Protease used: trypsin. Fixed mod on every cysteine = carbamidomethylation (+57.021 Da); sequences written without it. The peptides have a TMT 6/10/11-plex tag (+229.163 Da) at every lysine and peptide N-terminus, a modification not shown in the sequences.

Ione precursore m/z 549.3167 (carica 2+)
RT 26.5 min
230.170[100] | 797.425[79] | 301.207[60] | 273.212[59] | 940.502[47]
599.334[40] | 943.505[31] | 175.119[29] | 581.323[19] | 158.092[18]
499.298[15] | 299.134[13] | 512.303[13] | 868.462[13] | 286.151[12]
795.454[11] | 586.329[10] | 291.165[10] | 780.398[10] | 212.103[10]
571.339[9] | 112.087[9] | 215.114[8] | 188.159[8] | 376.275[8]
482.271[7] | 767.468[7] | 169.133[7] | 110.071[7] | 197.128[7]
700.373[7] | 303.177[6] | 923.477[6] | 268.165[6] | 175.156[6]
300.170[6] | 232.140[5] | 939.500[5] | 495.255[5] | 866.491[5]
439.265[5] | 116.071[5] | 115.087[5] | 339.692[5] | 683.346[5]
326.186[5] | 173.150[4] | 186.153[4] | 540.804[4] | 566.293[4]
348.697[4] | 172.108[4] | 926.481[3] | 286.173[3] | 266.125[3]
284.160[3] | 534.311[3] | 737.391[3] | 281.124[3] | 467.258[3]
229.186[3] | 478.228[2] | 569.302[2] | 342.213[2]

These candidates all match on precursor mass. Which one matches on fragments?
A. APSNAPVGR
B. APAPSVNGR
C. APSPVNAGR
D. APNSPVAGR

Candidate D. Series b and y, matched ions: 8 for A, 6 for B, 8 for C and 12 for D.

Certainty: 0.99
Annotation: imm. R-NH3 = 112.087 | y1-NH3 = 158.092 | internal-PV-CO = 169.133 | y1 = 175.119 | internal-PV = 197.128 | internal-PN = 212.103 | y2-NH3 = 215.114 | whole tag = 230.170 | y2 = 232.140 | internal-PVA = 268.165 | a1 = 273.212 | internal-PNS-H2O = 281.124 | internal-SPV = 284.160 | y3-NH3 = 286.151 | internal-PNS = 299.134 | b1 = 301.207 | y3 = 303.177 | y5-NH3 = 482.271 | internal-PNSPV = 495.255 | y5 = 499.298 | b3 = 512.303 | precursor-NH3(2+) = 540.804 | internal-PNSPVA = 566.293 | y6-NH3 = 569.302 | a4 = 571.339 | b4-H2O = 581.323 | y6 = 586.329 | b4 = 599.334 | y7-NH3 = 683.346 | y7 = 700.373 | y8-NH3 = 780.398 | b6 = 795.454 | y8 = 797.425 | b7 = 866.491